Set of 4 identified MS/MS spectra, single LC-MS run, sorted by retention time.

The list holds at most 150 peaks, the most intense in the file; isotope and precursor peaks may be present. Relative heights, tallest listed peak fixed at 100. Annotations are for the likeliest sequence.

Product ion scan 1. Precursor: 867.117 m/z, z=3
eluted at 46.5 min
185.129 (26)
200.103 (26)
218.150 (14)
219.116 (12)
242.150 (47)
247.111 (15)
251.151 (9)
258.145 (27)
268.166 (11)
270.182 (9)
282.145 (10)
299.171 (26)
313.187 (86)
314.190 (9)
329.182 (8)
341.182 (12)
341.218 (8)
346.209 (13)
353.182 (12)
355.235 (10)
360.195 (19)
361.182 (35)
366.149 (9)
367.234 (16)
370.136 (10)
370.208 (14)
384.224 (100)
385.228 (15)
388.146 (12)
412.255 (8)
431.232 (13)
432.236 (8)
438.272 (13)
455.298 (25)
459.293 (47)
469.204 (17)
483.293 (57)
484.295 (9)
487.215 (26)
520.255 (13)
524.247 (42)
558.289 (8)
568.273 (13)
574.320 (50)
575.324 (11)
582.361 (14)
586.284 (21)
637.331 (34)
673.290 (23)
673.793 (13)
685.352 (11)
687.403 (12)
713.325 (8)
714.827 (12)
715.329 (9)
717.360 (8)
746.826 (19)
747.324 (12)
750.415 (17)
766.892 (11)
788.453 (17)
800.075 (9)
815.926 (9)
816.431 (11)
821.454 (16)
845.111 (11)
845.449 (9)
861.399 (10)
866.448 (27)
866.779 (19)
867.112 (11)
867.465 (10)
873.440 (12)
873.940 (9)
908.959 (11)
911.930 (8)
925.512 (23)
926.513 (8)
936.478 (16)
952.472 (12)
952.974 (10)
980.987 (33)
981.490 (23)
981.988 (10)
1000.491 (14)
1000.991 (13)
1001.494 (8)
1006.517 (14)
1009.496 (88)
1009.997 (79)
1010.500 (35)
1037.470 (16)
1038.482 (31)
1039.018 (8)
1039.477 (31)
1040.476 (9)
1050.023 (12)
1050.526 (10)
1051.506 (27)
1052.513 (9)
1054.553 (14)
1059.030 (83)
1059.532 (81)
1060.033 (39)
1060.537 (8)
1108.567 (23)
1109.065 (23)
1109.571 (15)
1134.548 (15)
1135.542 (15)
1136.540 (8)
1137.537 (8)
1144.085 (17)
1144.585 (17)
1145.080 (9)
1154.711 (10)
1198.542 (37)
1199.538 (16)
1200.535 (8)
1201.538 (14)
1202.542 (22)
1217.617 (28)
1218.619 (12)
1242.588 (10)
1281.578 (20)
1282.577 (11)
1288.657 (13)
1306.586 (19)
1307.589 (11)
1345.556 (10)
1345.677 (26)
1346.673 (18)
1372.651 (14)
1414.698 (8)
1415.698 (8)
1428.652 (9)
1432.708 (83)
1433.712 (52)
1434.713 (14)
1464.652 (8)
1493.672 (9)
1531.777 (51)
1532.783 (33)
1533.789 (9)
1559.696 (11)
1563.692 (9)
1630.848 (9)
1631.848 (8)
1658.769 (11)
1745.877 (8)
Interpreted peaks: y2+ +AK = 218.15; y3+ +Q = 346.21; y4+ +L = 459.29; y5+ +N(deam) = 574.32; y6+ +I = 687.40; y7+ +T = 788.45; y8+ +H = 925.51; y9+ +E = 1054.55; y10+ +Y = 1217.62; y11+ +A = 1288.66; y12+ +G = 1345.68; y13+ +S = 1432.71; y14+ +V = 1531.78; y15+ +V = 1630.85; y15++ = 815.93; y16+ +D = 1745.88; y16++ = 873.44; y17++ +A = 908.96; y18++ +S = 952.47; y19++ +G = 980.99; y20++ +G = 1009.50; y21++ +V = 1059.03; y22++ +V = 1108.57; y23++ +A = 1144.09; b2+ +AL = 185.13; b3+ +Q = 313.19; b4+ +A = 384.22; b5+ +V = 483.29; b6+ +V = 582.36; y3-NH3+ = 329.18; y13-H2O+ = 1414.70; y20-H2O++ = 1000.49; y21-H2O++ = 1050.02; a5+ = 455.30; precursor+++ = 867.11; int QA = 200.10; int LQ = 242.15; int AVV = 270.18; int QAV = 299.17; int LQAV = 412.26; b3+ isotope = 314.19; b4+ isotope = 385.23; b5+ isotope = 484.30; y5+ isotope = 575.32; y15++ isotope = 816.43; y16++ isotope = 873.94; y8+ isotope = 926.51; y18++ isotope = 952.97; y19++ isotope = 981.49; y19++ 2nd isotope = 981.99; y20-H2O++ isotope = 1000.99; y20-H2O++ 2nd isotope = 1001.49; y20++ isotope = 1010.00; y20++ 2nd isotope = 1010.50; y21-H2O++ isotope = 1050.53; y21++ isotope = 1059.53; y21++ 2nd isotope = 1060.03; y21++ 3rd isotope = 1060.54; y22++ isotope = 1109.07; y22++ 2nd isotope = 1109.57; y23++ isotope = 1144.59; y23++ 2nd isotope = 1145.08; y10+ isotope = 1218.62; y12+ isotope = 1346.67; y13-H2O+ isotope = 1415.70; y13+ isotope = 1433.71; y13+ 2nd isotope = 1434.71; y14+ isotope = 1532.78; y14+ 2nd isotope = 1533.79; y15+ isotope = 1631.85
ID: ALQAVVGGSADVVSGAYEHTIN(deam)LQAK
How sure: 0.99
Alternatives: -
Source protein: ABC-type transporter, periplasmic component (H16_A2383, Q0K943) | Order not fixed by the main ion series: A1-L2, A25-K26

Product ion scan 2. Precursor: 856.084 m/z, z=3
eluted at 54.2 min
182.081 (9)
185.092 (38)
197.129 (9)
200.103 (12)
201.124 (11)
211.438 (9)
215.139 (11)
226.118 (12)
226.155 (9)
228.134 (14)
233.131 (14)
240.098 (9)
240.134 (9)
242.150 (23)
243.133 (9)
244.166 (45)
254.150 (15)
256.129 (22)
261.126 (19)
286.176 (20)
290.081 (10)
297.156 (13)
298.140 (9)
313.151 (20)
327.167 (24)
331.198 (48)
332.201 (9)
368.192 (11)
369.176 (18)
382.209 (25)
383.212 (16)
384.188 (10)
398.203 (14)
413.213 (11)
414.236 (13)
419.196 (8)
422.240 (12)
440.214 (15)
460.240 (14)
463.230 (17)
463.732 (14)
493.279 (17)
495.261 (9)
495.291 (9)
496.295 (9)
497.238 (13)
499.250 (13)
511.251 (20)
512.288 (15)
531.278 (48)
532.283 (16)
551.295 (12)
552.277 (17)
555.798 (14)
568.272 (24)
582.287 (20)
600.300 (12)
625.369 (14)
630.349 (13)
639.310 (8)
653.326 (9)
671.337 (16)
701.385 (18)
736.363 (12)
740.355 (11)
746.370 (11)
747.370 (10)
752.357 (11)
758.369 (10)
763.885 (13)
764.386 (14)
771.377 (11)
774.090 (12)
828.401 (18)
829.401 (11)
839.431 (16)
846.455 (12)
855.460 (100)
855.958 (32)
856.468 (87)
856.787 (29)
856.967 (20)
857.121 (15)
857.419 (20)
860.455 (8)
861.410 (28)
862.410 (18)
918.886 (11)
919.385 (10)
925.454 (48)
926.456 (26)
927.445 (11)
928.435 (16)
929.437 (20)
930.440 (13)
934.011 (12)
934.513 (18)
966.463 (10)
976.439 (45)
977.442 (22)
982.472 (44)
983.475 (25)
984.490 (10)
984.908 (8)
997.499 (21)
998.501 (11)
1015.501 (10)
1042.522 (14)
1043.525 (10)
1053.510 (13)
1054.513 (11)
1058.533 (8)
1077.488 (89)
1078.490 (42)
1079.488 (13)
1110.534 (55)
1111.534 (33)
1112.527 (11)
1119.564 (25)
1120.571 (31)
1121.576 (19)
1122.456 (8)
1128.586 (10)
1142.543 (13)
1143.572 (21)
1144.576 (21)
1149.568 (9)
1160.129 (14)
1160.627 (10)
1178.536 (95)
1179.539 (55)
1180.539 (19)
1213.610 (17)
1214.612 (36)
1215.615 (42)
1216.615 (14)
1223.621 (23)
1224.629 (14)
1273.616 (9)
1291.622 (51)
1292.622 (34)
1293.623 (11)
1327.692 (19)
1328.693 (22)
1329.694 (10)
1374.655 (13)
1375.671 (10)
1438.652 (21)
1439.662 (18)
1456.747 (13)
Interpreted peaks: y2+ +PK = 244.17; y3+ +S = 331.20; y4+ +E = 460.24; y5+ +A = 531.28; y6+ +V = 630.35; y7+ +A = 701.39; y8+ +C(cam) = 861.41; y9+ +D = 976.44; y10+ +T = 1077.49; y11+ +T = 1178.54; y12+ +L = 1291.62; y13+ +M(ox) = 1438.65; b3+ +TAL = 286.18; b4+ +Q = 414.24; b6+ +N(deam)A = 600.30; b7+ +A = 671.34; b8+ +S = 758.37; b11+ +VAS = 1015.50; b12+ +L = 1128.59; y2-H2O+ = 226.16; y12-H2O+ = 1273.62; y13-CH4SO+ = 1374.66; b5-H2O+ = 511.25; b6-H2O+ = 582.29; b7-H2O+ = 653.33; b8-H2O+ = 740.36; b9-H2O+ = 839.43; b11-H2O+ = 997.50; int AVA = 242.15; int ASLM(ox) = 419.20; y3+ isotope = 332.20; y5+ isotope = 532.28; y8+ isotope = 862.41; y9+ isotope = 977.44; b11-H2O+ isotope = 998.50; y10+ isotope = 1078.49; y10+ 2nd isotope = 1079.49; y11+ isotope = 1179.54; y11+ 2nd isotope = 1180.54; y12+ isotope = 1292.62; y12+ 2nd isotope = 1293.62; y13+ isotope = 1439.66
ID: TALQN(deam)AASVASLM(ox)LTTDC(cam)AVAESPK
How sure: 0.95
Alternatives: -
Source protein: Chaperonin GroEL (groEL, Q0KDR7) | Order not fixed by the main ion series: T1-L3, N5-A6, V9-S11, P24-K25

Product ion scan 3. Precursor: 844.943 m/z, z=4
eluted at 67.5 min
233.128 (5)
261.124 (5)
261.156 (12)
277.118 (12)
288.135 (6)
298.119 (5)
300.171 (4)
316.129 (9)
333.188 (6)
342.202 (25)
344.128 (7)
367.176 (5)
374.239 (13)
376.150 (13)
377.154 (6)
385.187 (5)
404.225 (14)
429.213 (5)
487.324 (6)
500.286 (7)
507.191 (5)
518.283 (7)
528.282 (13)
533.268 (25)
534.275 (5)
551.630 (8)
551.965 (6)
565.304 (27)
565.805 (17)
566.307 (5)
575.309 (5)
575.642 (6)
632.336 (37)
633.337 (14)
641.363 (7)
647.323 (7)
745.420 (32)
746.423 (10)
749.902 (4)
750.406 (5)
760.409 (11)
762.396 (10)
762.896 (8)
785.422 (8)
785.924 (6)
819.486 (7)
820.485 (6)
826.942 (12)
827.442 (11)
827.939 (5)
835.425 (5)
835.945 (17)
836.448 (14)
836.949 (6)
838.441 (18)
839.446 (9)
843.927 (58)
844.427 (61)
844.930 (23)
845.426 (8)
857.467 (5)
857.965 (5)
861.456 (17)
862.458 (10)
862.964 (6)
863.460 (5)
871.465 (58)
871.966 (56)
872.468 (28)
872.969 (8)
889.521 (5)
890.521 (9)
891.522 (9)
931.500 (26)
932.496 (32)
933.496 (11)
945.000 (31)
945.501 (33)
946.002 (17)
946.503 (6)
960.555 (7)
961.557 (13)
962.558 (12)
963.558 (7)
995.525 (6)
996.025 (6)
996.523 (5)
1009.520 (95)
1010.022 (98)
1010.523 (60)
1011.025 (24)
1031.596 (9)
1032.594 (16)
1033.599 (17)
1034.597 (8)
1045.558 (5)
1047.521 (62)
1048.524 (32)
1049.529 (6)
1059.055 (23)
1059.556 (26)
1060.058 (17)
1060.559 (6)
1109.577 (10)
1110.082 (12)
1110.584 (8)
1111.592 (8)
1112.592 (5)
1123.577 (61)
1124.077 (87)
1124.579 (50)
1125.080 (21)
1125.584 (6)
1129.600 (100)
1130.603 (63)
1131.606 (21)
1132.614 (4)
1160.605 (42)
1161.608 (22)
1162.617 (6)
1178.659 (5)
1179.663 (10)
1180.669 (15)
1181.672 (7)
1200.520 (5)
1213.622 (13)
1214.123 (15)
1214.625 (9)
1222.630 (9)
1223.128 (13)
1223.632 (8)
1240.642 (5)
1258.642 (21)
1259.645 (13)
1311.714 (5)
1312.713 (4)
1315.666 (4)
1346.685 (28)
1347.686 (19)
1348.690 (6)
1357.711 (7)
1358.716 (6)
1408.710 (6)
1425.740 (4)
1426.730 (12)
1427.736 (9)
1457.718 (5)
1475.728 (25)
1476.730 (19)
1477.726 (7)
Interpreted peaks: y3+ +ASR = 333.19; y4+ +A = 404.23; y5+ +E = 533.27; y6+ +V = 632.34; y7+ +L = 745.42; y8+ +W = 931.50; y10+ +PT = 1129.60; y10++ = 565.30; y11+ +E = 1258.64; y12+ +V = 1357.71; b7+ = 838.44; b12++ = 749.90; b13++ +A = 785.42; b14++ +T = 835.95; b15++ +A = 871.47; b16++ +F = 945.00; b17++ +E = 1009.52; b18++ +V = 1059.06; b19++ +E = 1123.58; b22++ +PTW = 1315.67; y11-H2O+ = 1240.64; b14-H2O++ = 826.94; b21-H2O++ = 1213.62; precursor+++ = 1125.58; int FE = 277.12; int TW = 288.14; int WL = 300.17; int LVE = 342.20; int PTW-H2O = 367.18; int PTW = 385.19; int TWLV = 500.29; int WLVE = 528.28; y5+ isotope = 534.28; y10++ isotope = 565.81; y10++ 2nd isotope = 566.31; y6+ isotope = 633.34; y7+ isotope = 746.42; b12++ isotope = 750.41; b13++ isotope = 785.92; b14-H2O++ isotope = 827.44; b14-H2O++ 2nd isotope = 827.94; b14++ isotope = 836.45; b14++ 2nd isotope = 836.95; b7+ isotope = 839.45; b15++ isotope = 871.97; b15++ 2nd isotope = 872.47; b15++ 3rd isotope = 872.97; y8+ isotope = 932.50; y8+ 2nd isotope = 933.50; b16++ isotope = 945.50; b16++ 2nd isotope = 946.00; b16++ 3rd isotope = 946.50; b17++ isotope = 1010.02; b17++ 2nd isotope = 1010.52; b17++ 3rd isotope = 1011.03; b18++ isotope = 1059.56; b18++ 2nd isotope = 1060.06; b18++ 3rd isotope = 1060.56; b19++ isotope = 1124.08; b19++ 2nd isotope = 1124.58; b19++ 3rd isotope = 1125.08; y10+ isotope = 1130.60; y10+ 2nd isotope = 1131.61; y10+ 3rd isotope = 1132.61; b21-H2O++ isotope = 1214.12; b21-H2O++ 2nd isotope = 1214.63; y11+ isotope = 1259.65; y12+ isotope = 1358.72
ID: IDRIPQDLRDIYATAFEVEPTWLVEAASR picked at isotope +2
How sure: 0.99
Alternatives: -
Source protein: Ribonucleoside-diphosphate reductase (nrdA, Q0K6R1) | Order not fixed by the main ion series: I1-D7, L8-Y12, P20-T21, A27-R29

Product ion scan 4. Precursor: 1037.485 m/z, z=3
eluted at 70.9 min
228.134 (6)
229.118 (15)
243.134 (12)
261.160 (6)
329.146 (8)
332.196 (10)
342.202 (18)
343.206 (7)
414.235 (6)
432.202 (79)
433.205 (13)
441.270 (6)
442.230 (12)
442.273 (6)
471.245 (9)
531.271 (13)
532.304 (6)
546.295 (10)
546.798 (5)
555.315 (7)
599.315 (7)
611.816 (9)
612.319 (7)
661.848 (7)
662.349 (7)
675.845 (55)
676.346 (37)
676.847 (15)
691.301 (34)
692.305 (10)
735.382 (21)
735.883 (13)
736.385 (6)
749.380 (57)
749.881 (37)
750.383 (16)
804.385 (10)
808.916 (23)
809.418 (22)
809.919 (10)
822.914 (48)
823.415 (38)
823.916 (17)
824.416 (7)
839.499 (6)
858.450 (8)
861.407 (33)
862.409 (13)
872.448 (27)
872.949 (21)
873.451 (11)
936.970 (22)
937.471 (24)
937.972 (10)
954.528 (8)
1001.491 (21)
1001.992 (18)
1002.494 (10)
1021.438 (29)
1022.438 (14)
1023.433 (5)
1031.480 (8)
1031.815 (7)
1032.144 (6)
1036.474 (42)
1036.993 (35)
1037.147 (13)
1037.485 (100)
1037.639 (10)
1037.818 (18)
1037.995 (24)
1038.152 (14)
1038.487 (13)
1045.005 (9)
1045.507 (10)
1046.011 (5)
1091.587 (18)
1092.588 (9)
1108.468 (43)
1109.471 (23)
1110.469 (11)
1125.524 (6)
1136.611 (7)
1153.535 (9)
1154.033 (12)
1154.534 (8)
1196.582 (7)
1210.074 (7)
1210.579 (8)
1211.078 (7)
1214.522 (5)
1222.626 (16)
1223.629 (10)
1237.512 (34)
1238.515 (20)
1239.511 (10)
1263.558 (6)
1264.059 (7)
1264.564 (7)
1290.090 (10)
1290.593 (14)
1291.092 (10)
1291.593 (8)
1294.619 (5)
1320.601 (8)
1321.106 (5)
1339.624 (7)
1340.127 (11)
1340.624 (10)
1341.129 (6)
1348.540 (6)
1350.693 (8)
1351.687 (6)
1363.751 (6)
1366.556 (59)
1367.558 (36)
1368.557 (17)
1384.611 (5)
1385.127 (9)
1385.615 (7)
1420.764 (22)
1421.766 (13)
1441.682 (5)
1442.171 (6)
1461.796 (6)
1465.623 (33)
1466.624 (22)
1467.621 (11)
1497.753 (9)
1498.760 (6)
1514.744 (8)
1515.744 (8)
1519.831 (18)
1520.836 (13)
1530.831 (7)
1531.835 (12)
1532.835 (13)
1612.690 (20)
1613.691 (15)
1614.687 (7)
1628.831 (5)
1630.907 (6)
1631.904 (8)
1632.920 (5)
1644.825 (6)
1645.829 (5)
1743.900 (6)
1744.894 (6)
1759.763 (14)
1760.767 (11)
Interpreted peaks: y3+ +PC(cam)R = 432.20; y4+ +V = 531.27; y5+ +C(cam) = 691.30; y6+ +I = 804.39; y7+ +G = 861.41; y8+ +C(cam) = 1021.44; y9+ +S = 1108.47; y10+ +E = 1237.51; y11+ +E = 1366.56; y12+ +V = 1465.62; y13+ +F = 1612.69; y14+ +F = 1759.76; y20++ = 1263.56; b2+ +DL = 229.12; b3+ +L = 342.20; b4+ +E = 471.25; b7+ +IVR = 839.50; b8+ +D = 954.53; b9+ +H = 1091.59; b9++ = 546.30; b10+ +M = 1222.63; b10++ = 611.82; b11+ +Q = 1350.69; b11++ = 675.85; b12+ +F = 1497.75; b12++ = 749.38; b13+ +F = 1644.83; b13++ = 822.91; b14+ +V = 1743.90; b14++ = 872.45; b15++ +E = 936.97; b16++ +E = 1001.49; b17++ +S = 1045.01; b19++ +C(cam)G = 1153.54; b20++ +I = 1210.07; b21++ +C(cam) = 1290.09; b22++ +V = 1339.62; y11-H2O+ = 1348.54; precursor-NH3+++ = 1031.48; precursor+++ = 1037.15; int LE = 243.13; b3+ isotope = 343.21; y3+ isotope = 433.21; b9++ isotope = 546.80; b10++ isotope = 612.32; b11++ isotope = 676.35; b11++ 2nd isotope = 676.85; y5+ isotope = 692.31; b12++ isotope = 749.88; b12++ 2nd isotope = 750.38; b13++ isotope = 823.42; b13++ 2nd isotope = 823.92; b13++ 3rd isotope = 824.42; y7+ isotope = 862.41; b14++ isotope = 872.95; b14++ 2nd isotope = 873.45; b15++ isotope = 937.47; b15++ 2nd isotope = 937.97; b16++ isotope = 1001.99; b16++ 2nd isotope = 1002.49; y8+ isotope = 1022.44; y8+ 2nd isotope = 1023.43; precursor-NH3+++ isotope = 1031.82; precursor-NH3+++ 2nd isotope = 1032.14; precursor+++ isotope = 1037.49; precursor+++ 2nd isotope = 1037.82; precursor+++ 3rd isotope = 1038.15; b17++ isotope = 1045.51; b17++ 2nd isotope = 1046.01; b9+ isotope = 1092.59; y9+ isotope = 1109.47; y9+ 2nd isotope = 1110.47; b19++ isotope = 1154.03; b19++ 2nd isotope = 1154.53; b20++ isotope = 1210.58; b20++ 2nd isotope = 1211.08; b10+ isotope = 1223.63; y10+ isotope = 1238.52; y10+ 2nd isotope = 1239.51; y20++ isotope = 1264.06; y20++ 2nd isotope = 1264.56; b21++ isotope = 1290.59; b21++ 2nd isotope = 1291.09; b21++ 3rd isotope = 1291.59; b22++ isotope = 1340.13; b22++ 2nd isotope = 1340.62; b22++ 3rd isotope = 1341.13; b11+ isotope = 1351.69; y11+ isotope = 1367.56; y11+ 2nd isotope = 1368.56; y12+ isotope = 1466.62; y12+ 2nd isotope = 1467.62; b12+ isotope = 1498.76; y13+ isotope = 1613.69; y13+ 2nd isotope = 1614.69; b13+ isotope = 1645.83; b14+ isotope = 1744.89; y14+ isotope = 1760.77
ID: DLLEIVRDHMQFFVEESC(cam)GIC(cam)VPC(cam)R picked at isotope +1
How sure: 0.99
Alternatives: -
Source protein: NAD-reducing hydrogenase HoxS subunit alpha (hoxF, P22317) | Order not fixed by the main ion series: D1-L2, V6-R7, P23-R25

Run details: organism=Cupriavidus necator H16. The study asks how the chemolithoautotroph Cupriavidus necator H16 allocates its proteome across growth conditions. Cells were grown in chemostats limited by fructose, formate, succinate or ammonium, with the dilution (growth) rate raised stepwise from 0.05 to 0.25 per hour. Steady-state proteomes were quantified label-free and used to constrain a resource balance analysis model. Recorded for this sample: strain: H16 (DSM 428); genome: GCA_000009285.2; material: whole cells; setting: chemostat steady state; medium: minimal medium, ammonium limitation (fructose carbon source); dilution rate: 0.25 per hour. Digested with trypsin. Measured on Q Exactive HF (HCD).